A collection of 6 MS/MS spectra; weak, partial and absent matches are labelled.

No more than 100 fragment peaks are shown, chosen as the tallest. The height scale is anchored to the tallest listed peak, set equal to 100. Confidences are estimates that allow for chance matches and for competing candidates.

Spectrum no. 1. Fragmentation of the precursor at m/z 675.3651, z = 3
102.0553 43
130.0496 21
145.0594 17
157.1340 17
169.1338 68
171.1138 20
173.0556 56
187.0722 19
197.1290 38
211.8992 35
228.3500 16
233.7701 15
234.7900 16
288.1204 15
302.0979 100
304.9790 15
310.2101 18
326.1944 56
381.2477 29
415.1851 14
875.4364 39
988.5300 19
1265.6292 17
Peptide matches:
1) DGEIVAAPVLALSLSFDHR[+14.0157] (35%)
Labelled peaks: 326.1944 [y2 +HR[+14.0157]], 875.4364 [y7], 988.5300 [y8 +L], 173.0556 [b2 +DG], 302.0979 [b3 +E], 415.1851 [b4 +I], 145.0594 [a2], 169.1338 [internal-PV-CO], 171.1138 [internal-VA], 187.0722 [internal-GE], 197.1290 [internal-PV], 310.2101 [internal-PVL], 381.2477 [internal-APVL], 102.0553 [Imm-E]

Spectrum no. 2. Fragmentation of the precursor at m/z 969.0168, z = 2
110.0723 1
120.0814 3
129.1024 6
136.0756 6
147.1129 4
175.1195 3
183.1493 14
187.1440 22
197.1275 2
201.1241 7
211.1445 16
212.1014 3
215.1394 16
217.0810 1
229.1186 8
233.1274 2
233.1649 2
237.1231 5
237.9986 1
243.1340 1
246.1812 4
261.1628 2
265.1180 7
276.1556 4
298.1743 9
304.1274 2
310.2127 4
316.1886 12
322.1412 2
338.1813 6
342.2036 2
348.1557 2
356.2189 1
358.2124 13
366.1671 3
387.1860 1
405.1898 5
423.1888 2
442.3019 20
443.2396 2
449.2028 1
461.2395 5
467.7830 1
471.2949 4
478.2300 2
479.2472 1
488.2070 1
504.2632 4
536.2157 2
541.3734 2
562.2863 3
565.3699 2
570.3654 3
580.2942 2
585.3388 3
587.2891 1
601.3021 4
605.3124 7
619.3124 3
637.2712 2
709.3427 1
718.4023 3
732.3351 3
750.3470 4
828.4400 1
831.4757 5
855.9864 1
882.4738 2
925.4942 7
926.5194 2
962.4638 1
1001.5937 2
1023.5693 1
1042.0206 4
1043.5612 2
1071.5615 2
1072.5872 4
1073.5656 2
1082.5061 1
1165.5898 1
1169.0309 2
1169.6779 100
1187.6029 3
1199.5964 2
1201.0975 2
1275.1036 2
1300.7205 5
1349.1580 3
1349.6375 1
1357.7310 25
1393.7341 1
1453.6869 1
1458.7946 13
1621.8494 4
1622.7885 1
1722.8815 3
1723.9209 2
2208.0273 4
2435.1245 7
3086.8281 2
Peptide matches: no reliable match

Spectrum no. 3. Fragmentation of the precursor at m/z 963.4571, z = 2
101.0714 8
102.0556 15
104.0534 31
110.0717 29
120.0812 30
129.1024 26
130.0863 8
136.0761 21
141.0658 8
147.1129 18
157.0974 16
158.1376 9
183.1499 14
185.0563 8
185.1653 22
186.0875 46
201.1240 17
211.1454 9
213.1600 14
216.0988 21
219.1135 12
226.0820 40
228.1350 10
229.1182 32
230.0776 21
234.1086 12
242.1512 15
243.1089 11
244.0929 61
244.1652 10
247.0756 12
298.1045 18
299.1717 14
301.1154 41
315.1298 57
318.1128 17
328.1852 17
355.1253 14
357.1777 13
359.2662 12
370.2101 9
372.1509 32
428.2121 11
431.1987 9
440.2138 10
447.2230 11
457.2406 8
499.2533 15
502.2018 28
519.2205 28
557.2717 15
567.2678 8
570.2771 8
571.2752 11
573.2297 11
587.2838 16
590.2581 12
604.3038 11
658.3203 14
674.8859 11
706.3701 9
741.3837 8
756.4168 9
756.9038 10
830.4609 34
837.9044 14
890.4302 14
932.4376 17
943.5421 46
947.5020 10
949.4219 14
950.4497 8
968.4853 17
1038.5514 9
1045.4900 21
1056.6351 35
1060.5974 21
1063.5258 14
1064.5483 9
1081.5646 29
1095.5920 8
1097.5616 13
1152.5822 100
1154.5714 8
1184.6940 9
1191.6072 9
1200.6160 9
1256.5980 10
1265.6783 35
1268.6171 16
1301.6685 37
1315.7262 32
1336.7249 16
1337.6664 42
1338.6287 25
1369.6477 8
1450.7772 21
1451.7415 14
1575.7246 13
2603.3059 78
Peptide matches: no peptide assigned

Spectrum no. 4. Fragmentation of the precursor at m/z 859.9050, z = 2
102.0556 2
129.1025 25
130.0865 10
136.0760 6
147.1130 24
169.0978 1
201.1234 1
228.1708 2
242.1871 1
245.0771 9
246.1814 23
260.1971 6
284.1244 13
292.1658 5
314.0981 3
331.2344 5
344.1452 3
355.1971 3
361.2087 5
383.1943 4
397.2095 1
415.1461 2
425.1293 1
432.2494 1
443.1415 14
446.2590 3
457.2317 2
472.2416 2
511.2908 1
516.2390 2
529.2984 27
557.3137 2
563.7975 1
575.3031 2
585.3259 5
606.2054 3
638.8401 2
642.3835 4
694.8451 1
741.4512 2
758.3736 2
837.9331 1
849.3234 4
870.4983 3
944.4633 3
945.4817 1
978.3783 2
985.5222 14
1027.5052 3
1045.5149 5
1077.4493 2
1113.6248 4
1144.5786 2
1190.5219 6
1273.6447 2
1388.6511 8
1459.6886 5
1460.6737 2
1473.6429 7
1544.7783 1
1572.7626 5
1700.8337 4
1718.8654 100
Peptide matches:
1) TLQVE[+14.0157]GMSC[+71.0371]QHC[+71.0371]VK (35%)
Labelled peaks: 147.1130 [y1 +K], 246.1814 [y2 +V], 585.3259 [b5], 1473.6429 [b12], 129.1025 [y1-H2O], 130.0865 [y1-NH3], 228.1708 [y2-H2O]

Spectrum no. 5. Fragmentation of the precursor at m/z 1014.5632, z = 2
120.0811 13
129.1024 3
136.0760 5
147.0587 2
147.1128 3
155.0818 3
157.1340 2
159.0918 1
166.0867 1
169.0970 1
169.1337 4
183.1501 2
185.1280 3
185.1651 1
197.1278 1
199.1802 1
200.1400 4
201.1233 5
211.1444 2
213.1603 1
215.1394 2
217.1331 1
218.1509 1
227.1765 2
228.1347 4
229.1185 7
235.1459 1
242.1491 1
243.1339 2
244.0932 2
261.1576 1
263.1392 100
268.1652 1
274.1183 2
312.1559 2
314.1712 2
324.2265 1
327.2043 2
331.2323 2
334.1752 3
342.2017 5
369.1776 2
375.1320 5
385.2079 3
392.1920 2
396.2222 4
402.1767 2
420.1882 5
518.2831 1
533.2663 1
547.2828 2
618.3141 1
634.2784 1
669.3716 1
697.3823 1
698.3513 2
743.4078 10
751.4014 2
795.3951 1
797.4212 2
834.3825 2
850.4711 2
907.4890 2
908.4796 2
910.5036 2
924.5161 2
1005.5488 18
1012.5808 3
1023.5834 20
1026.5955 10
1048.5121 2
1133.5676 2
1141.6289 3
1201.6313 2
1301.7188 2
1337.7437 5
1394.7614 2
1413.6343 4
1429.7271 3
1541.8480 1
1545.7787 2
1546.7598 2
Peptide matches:
1) LLVNEQLNVPLIGFSGAPF (99%)
Labelled peaks: 166.0867 [y1 +F], 263.1392 [y2 +P], 334.1752 [y3 +A], 795.3951 [y8], 908.4796 [y9 +L], 1005.5488 [y10 +P], 227.1765 [b2 +LL], 697.3823 [b6], 924.5161 [b8 +LN], 1023.5834 [b9 +V], 1201.6313 [y12-NH3], 907.4890 [b8-NH3], 199.1802 [a2], 169.0970 [internal-AP], 169.1337 [internal-VP-CO], 183.1501 [internal-PL-CO], 185.1651 [internal-LV-CO], 197.1278 [internal-VP], 200.1400 [internal-LN-CO], 211.1444 [internal-PL], 213.1603 [internal-LV], 228.1347 [internal-LN], 242.1491 [internal-QL], 244.0932 [internal-NE], 324.2265 [internal-PLI], 327.2043 [internal-LVN], 120.0811 [Imm-F]

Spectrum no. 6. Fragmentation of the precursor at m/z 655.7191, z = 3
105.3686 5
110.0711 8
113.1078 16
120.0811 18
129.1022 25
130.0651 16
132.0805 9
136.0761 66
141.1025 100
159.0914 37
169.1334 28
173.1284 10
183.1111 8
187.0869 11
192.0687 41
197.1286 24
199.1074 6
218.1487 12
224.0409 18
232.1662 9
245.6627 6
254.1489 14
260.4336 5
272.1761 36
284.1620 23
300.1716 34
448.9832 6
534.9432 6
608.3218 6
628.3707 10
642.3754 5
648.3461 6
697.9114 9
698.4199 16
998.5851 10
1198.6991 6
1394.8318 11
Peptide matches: no peptide assigned

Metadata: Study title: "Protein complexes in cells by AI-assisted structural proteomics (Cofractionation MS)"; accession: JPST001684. Origin (species): Bacillus subtilis subsp. subtilis str. 168. B. subtilis 168 cells crosslinked in cell with DSSO or untreated, lysed, native size-exclusion co-fractionation, trypsin digestion, C18 cleanup; label-free LC-MS/MS on Q Exactive HF with Ultimate 3000, 90 min gradient; MaxQuant peak lists. Digestion of the proteins employed trypsin.